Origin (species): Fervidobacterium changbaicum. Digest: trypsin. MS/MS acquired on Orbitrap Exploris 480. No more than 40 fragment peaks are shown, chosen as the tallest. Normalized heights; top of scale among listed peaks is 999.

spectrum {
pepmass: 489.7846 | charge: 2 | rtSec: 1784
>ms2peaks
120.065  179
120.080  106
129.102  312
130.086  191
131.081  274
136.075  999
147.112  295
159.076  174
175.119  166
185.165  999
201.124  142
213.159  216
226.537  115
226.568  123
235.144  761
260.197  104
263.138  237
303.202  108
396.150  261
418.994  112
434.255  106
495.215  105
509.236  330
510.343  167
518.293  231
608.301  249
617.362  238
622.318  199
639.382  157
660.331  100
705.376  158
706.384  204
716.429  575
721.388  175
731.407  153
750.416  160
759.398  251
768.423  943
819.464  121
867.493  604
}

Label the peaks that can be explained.
136.075 is imm Y, 235.144 is a2, 716.429 is y7, 129.102 is y1-H2O, 147.112 is y1, 617.362 is y6, 263.138 is b2, 518.293 is y5, 130.086 is y1-NH3, 303.202 is y3

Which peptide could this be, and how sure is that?
YVVVSQGVK
Confidence in the match: very high

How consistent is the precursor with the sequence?
Calculated m/z 489.7846 implies an error of +0.1 ppm.

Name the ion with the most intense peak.
m/z 136.075 is due to imm Y, that is, the immonium ion of tyrosine.

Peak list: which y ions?
y1, y3, y5, y6 and y7.